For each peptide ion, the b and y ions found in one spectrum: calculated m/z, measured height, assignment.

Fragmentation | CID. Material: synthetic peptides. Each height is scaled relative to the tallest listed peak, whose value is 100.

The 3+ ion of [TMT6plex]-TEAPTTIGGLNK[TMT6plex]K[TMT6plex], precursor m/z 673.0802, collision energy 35
331.218 / 8.2% <b1>
367.270 / 5.5% <y2^2>
376.276 / 17.8% <y1>
424.292 / 11.0% <y3^2>
460.260 / 43.8% <b2>
480.834 / 9.6% <y4^2>
509.345 / 20.5% <y5^2>
531.298 / 39.7% <b3>
537.855 / 31.5% <y6^2>
594.397 / 16.4% <y7^2>
628.350 / 4.1% <b4>
644.921 / 17.8% <y8^2>
695.445 / 4.1% <y9^2>
729.398 / 6.8% <b5>
733.534 / 6.8% <y2>
743.971 / 100.0% <y10^2>
779.490 / 64.4% <y11^2>
821.482 / 13.7% <b12^2>
830.446 / 26.0% <b6>
844.011 / 16.4% <y12^2>
847.577 / 17.8% <y3>
943.530 / 8.2% <b7>
960.661 / 4.1% <y4>
1000.551 / 6.8% <b8>
1017.682 / 9.6% <y5>
1057.573 / 5.5% <b9>
1074.703 / 24.7% <y6>
1170.657 / 4.1% <b10>
1187.788 / 5.5% <y7>
1288.835 / 1.4% <y8>
1486.936 / 2.7% <y10>

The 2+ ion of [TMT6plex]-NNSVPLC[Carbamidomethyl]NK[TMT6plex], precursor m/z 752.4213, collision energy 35
344.213 / 4.0% <b1>
376.276 / 9.0% <y1>
430.747 / 3.0% <y5^2>
458.256 / 7.0% <b2>
490.319 / 6.0% <y2>
545.288 / 29.0% <b3>
644.357 / 60.0% <b4>
650.349 / 9.0% <y3>
763.433 / 3.0% <y4>
854.493 / 3.0% <b6>
860.486 / 100.0% <y5>
959.555 / 9.0% <y6>
1014.524 / 8.0% <b7>
1046.587 / 7.0% <y7>
1128.567 / 3.0% <b8>
1160.630 / 6.0% <y8>

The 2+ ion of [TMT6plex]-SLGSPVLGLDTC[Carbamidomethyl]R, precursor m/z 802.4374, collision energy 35
317.202 / 21.0% <b1>
335.150 / 3.0% <y2>
361.169 / 2.0% <y6^2>
417.711 / 3.0% <y7^2>
430.286 / 24.0% <b2>
436.197 / 97.0% <y3>
467.245 / 3.0% <y8^2>
487.308 / 31.0% <b3>
515.771 / 10.0% <y9^2>
551.224 / 19.0% <y4>
559.287 / 1.0% <y10^2>
574.340 / 48.0% <b4>
587.798 / 4.0% <y11^2>
644.340 / 8.0% <y12^2>
664.308 / 8.0% <y5>
671.393 / 5.0% <b5>
721.330 / 30.0% <y6>
770.461 / 85.0% <b6>
834.414 / 26.0% <y7>
883.545 / 38.0% <b7>
933.482 / 11.0% <y8>
940.567 / 28.0% <b8>
1030.535 / 92.0% <y9>
1053.651 / 19.0% <b9>
1117.567 / 17.0% <y10>
1168.677 / 100.0% <b10>
1174.589 / 59.0% <y11>
1269.725 / 7.0% <b11>
1287.673 / 29.0% <y12>
1429.756 / 17.0% <b12>

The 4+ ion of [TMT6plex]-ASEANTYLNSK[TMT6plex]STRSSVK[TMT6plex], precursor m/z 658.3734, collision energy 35
301.207 / 3.8% <b1>
376.276 / 15.4% <y1>
388.239 / 3.8% <b2>
453.782 / 3.8% <y6^2>
475.344 / 11.5% <y2>
479.965 / 3.8% <y9^3>
497.298 / 7.7% <y7^2>
517.282 / 19.2% <b3>
517.979 / 11.5% <y10^3>
555.674 / 11.5% <y11^3>
562.376 / 7.7% <y3>
588.319 / 15.4% <b4>
610.028 / 23.1% <y12^3>
643.711 / 15.4% <y13^3>
649.408 / 19.2% <y4>
661.362 / 7.7% <b14^3>
675.927 / 7.7% <y8^2>
681.725 / 7.7% <y14^3>
690.372 / 7.7% <b15^3>
702.362 / 23.1% <b5>
705.404 / 42.3% <y15^3>
719.443 / 26.9% <y9^2>
748.418 / 3.8% <y16^3>
752.406 / 7.7% <b17^3>
776.465 / 57.7% <y10^2>
777.429 / 65.4% <y17^3>
803.410 / 26.9% <b6>
805.509 / 7.7% <y5>
819.449 / 100.0% <b11^2>
833.007 / 57.7% <y11^2>
906.557 / 7.7% <y6>
913.488 / 3.8% <b13^2>
914.538 / 26.9% <y12^2>
965.062 / 11.5% <y13^2>
966.473 / 15.4% <b7>
1022.084 / 3.8% <y14^2>
1079.557 / 7.7% <b8>

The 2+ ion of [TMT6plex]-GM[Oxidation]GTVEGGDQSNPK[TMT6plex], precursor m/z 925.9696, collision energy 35
287.192 / 3.0% <b1>
376.276 / 9.0% <y1>
434.227 / 2.0% <b2>
473.328 / 93.0% <y2>
491.249 / 2.0% <b3>
516.270 / 2.0% <y8^2>
587.371 / 10.0% <y3>
592.296 / 5.0% <b4>
674.403 / 13.0% <y4>
691.365 / 13.0% <b5>
709.360 / 1.0% <y12^2>
782.877 / 2.0% <y13^2>
802.462 / 100.0% <y5>
820.407 / 37.0% <b6>
877.429 / 25.0% <b7>
917.489 / 3.0% <y6>
934.450 / 2.0% <b8>
974.510 / 9.0% <y7>
1031.532 / 59.0% <y8>
1049.477 / 82.0% <b9>
1160.574 / 20.0% <y9>
1177.536 / 20.0% <b10>
1259.643 / 6.0% <y10>
1264.568 / 12.0% <b11>
1360.691 / 15.0% <y11>
1378.611 / 54.0% <b12>
1417.712 / 5.0% <y12>
1475.663 / 4.0% <b13>

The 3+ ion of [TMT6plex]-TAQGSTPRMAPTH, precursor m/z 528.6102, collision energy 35
156.077 / 6.0% <y1>
354.177 / 2.0% <y3>
402.255 / 2.0% <b2>
405.208 / 1.0% <y7^2>
455.732 / 1.0% <y8^2>
499.248 / 3.0% <y9^2>
514.788 / 8.0% <b8^2>
580.308 / 2.0% <b9^2>
587.335 / 2.0% <b4>
615.827 / 14.0% <b10^2>
627.306 / 1.0% <y12^2>
664.353 / 2.0% <b11^2>
674.367 / 1.0% <b5>
714.877 / 100.0% <b12^2>
775.415 / 1.0% <b6>
809.409 / 2.0% <y7>

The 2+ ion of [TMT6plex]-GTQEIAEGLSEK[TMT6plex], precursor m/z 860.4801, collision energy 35
287.192 / 4.2% <b1>
376.276 / 66.7% <y1>
388.239 / 12.5% <b2>
505.318 / 20.8% <y2>
516.298 / 20.8% <b3>
592.350 / 45.8% <y3>
645.341 / 95.8% <b4>
705.434 / 29.2% <y4>
758.425 / 54.2% <b5>
762.456 / 100.0% <y5>
829.462 / 100.0% <b6>
891.498 / 29.2% <y6>
958.504 / 75.0% <b7>
962.536 / 75.0% <y7>
1015.526 / 20.8% <b8>
1075.620 / 41.7% <y8>
1128.610 / 25.0% <b9>
1204.662 / 25.0% <y9>
1215.642 / 12.5% <b10>
1332.721 / 8.3% <y10>
1344.684 / 37.5% <b11>
1433.769 / 8.3% <y11>